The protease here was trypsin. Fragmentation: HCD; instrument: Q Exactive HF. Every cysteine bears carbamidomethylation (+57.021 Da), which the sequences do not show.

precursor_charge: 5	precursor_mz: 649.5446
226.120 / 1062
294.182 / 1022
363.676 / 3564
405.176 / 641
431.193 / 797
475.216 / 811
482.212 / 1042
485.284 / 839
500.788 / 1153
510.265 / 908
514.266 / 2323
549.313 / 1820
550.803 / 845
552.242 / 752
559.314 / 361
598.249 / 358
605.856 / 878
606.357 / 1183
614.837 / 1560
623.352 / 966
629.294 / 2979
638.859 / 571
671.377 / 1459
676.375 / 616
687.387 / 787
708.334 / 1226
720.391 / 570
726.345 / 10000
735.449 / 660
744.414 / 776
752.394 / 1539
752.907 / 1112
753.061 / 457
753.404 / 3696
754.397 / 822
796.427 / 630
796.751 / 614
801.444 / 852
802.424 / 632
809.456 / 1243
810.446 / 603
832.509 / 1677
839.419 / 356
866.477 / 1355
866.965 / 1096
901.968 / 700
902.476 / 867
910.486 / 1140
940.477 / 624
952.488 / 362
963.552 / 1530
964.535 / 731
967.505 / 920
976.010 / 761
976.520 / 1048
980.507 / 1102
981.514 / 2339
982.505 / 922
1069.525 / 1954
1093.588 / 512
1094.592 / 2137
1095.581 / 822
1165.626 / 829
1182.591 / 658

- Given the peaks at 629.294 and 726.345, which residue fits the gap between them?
  The match is proline (P): gap 97.051, residue mass 97.053.

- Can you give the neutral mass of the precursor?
  From (m/z − 1.00728) × 5 we get 3242.687 Da.

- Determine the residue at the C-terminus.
  Lysine (K).

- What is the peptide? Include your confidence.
  MPPRVPTAIHQLYLDSNKIETIPN(+0.98)GYFK
Est. probability: 0.99

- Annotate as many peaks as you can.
  294.182 (y2) | 363.676 (y6++) | 514.266 (y4) | 550.803 (b10++) | 614.837 (b11++) | 629.294 (y5) | 671.377 (b12++) | 726.345 (y6) | 752.907 (b13++) | 802.424 (b21+++) | 809.456 (b14++) | 839.419 (y7) | 866.965 (b15++) | 901.968 (b16-NH3++) | 902.476 (b16-NH3++ isotope) | 910.486 (b16++) | 940.477 (y8) | 963.552 (b9) | 967.505 (b17++) | 1069.525 (y9) | 1182.591 (y10)